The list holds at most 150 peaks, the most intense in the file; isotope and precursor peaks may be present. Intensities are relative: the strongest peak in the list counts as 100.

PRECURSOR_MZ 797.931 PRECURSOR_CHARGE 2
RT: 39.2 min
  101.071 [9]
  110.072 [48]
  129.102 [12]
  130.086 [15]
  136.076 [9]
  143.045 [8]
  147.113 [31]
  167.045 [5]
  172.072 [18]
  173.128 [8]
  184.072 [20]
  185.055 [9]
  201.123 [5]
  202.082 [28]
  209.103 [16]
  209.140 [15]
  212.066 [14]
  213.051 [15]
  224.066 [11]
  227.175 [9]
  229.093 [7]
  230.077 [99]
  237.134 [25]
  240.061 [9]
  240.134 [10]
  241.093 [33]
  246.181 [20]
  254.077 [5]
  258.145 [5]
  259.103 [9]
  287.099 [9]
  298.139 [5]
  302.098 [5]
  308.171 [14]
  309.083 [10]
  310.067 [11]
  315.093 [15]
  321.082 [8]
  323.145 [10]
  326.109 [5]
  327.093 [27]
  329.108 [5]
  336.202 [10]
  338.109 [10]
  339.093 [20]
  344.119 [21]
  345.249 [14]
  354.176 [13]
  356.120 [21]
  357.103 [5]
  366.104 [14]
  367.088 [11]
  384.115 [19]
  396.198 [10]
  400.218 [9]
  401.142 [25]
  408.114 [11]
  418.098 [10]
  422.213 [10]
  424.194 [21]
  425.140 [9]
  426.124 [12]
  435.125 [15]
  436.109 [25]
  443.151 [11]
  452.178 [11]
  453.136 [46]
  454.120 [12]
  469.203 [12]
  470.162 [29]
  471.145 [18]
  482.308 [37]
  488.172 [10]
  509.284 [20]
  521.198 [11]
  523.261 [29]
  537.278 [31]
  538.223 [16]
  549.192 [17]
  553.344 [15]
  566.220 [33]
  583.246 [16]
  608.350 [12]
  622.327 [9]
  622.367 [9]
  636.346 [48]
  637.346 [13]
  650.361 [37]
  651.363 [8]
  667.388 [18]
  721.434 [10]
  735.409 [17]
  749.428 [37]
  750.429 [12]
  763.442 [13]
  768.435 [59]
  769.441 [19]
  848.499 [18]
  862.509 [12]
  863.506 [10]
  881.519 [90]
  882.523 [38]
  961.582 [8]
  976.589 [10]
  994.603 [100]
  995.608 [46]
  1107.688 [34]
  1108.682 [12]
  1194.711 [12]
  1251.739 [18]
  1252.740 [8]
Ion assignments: 147.11 = y1, 246.18 = y2, 345.25 = y3, 482.31 = y4, 553.34 = y5, 667.39 = y6, 768.44 = y7, 881.52 = y8, 994.60 = y9, 1107.69 = y10, 1194.71 = y11, 1251.74 = y12, 230.08 = b2, 344.12 = b3, 401.14 = b4, 488.17 = b5, 129.10 = y1-H2O, 130.09 = y1-NH3, 650.36 = y6-NH3, 976.59 = y9-H2O, 212.07 = b2-H2O, 213.05 = b2-NH3, 326.11 = b3-H2O, 327.09 = b3-NH3, 384.12 = b4-NH3, 470.16 = b5-H2O, 471.15 = b5-NH3, 583.25 = b6-H2O, 202.08 = a2, 172.07 = NG internal, 173.13 = SI-CO internal, 201.12 = SI internal, 209.10 = AH internal, 209.14 = HV-CO internal, 227.18 = II internal, 237.13 = HV internal, 240.13 = GSI-H2O internal, 241.09 = NGS-H2O internal, 258.15 = GSI internal, 259.10 = NGS internal, 287.10 = DNG internal, 308.17 = AHV internal, 323.15 = NAH internal, 336.20 = HVV internal, 400.22 = LTNA internal, 422.21 = NAHV internal, 424.19 = TNAH internal, 110.07 = immonium H, 651.36 = y6-NH3 isotope, 769.44 = y7 isotope, 882.52 = y8 isotope, 995.61 = y9 isotope, 1252.74 = y12 isotope
Likeliest peptide: NDNGSIILTNAHVVK
Confidence: 0.99
Other candidates: -
Mods: none
Intensity explained: 60%
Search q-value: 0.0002
Observed mass: 1593.847 Da
Order not fixed by the main ion series: N1-D2

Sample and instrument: Origin (species): Synechococcus elongatus PCC 7942 = FACHB-805. Sample details: strain: PCC 7942; material: isolated thylakoid membranes; genotype: wild type; medium: BG11; treatment: growth light (40 µmol photons m-2 s-1); time: 14 days. The protease used was trypsin. Spectra from Q Exactive.